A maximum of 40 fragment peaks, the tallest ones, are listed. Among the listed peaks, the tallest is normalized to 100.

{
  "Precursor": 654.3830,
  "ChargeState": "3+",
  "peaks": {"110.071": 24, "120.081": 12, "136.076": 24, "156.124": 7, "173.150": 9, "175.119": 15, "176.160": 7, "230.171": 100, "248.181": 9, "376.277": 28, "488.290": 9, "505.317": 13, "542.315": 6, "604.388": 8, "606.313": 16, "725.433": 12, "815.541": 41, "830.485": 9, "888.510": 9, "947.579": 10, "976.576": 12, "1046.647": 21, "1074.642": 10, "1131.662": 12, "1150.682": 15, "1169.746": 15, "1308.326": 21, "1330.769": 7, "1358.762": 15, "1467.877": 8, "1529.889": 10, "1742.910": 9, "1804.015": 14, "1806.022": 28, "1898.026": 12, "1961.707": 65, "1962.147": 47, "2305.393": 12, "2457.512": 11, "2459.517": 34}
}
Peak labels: y1 +K[+229.1629] 376.277, y2 +E 505.317, y3 +V 604.388, y5 +PE 830.485, b3 +[+229.1629]-LK[+229.1629]D 815.541, b4^2 +C[+57.0215] 488.290, b5 +V 1074.642, b6 +G 1131.662, a5 1046.647, cleaved tag 230.171
Top candidate: [+229.1629]-LK[+229.1629]DC[+57.0215]VGPEVEK[+229.1629]
Certainty: 0.99
Modifications: a TMT 6/10/11-plex tag on the N-terminus, a TMT 6/10/11-plex tag on K2, carbamidomethylation on C4 and a TMT 6/10/11-plex tag on K11
Elemental formula: C78[13C]12H152N17[15N]3O25S
Calculated monoisotopic mass: 1960.1272 Da
Backbone bonds with an ion: 7 of 10
Cleavage: one end was not made by the enzyme
Order taken from the database: L1-D3, P7-E8

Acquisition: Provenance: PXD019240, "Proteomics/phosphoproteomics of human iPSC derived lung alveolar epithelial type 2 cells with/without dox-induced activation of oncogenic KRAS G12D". The biological source of the sample is Homo sapiens. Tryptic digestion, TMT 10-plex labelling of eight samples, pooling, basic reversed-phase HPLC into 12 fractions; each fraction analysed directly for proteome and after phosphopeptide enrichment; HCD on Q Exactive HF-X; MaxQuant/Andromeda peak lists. Conditions of this sample: strain: iPSC line with NKX2-1 GFP and SFTPC tdTomato reporters; material: iPSC-derived alveolar epithelial type 2 cells; genotype: doxycycline-inducible KRAS G12D in AAVS1; extract: whole proteome; tmt mix: doxycycline vs vehicle. Proteolytic enzyme: trypsin. The instrument used was Q Exactive HF-X. Fragment m/z values are singly charged equivalents where a charge could be assigned, and as recorded otherwise.